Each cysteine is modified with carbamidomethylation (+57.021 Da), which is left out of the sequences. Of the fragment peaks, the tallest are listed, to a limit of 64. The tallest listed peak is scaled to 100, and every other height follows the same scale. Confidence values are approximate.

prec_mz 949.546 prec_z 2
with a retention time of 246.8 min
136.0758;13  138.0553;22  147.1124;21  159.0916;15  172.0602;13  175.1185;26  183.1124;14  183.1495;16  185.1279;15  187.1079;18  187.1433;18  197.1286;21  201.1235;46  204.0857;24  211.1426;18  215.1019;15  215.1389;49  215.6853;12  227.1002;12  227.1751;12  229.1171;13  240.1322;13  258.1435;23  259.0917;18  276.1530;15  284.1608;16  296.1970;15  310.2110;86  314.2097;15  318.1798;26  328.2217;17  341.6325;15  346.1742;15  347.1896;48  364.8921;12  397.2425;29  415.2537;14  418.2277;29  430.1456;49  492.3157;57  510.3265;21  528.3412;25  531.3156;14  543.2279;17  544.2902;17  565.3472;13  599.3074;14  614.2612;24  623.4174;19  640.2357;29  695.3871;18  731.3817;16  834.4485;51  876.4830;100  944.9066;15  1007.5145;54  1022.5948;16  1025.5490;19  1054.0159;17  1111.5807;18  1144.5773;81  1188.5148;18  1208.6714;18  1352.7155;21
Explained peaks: y1 = 147.1124, internal-LS-H2O = 183.1124, internal-IA = 185.1279, a2 = 187.1433, b2-H2O = 197.1286, internal-LS = 201.1235, b2 = 215.1389, internal-LL = 227.1751, y2-H2O = 258.1435, y2 = 276.1530, b3-H2O = 310.2110, b3 = 328.2217, internal-PFT = 346.1742, y3 = 347.1896, internal-TLLS = 415.2537, y4 = 418.2277, b5-H2O = 510.3265, b5 = 528.3412, y5 = 531.3156, b6-H2O = 623.4174, y8 = 876.4830, y9 = 1007.5145, b9 = 1022.5948, y10 = 1144.5773, y12-H2O = 1352.7155
Proposed sequence: LTLLSLLHMPFTIAAEK [0.95]
Modified residues: none; Formula: C89H148N20O23S; Bonds covered: 11 of 16; From protein: Antigen peptide transporter 2 (TAP2, Q03519); Residues: 292-308; Taxon: Homo sapiens; Order not shown by the fragments: L1-T2, L4-S5, P10-T12

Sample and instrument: Source organism: Homo sapiens. Recorded for this sample: material: colon mucosa biopsy (sigmoid); clinical group: ulcerative colitis (non-inflamed tissue); method: nanoLC C18, Q Exactive Plus, positive DDA, label-free. The peptides come from proteins digested with trypsin. For these spectra the fragmentation method was HCD.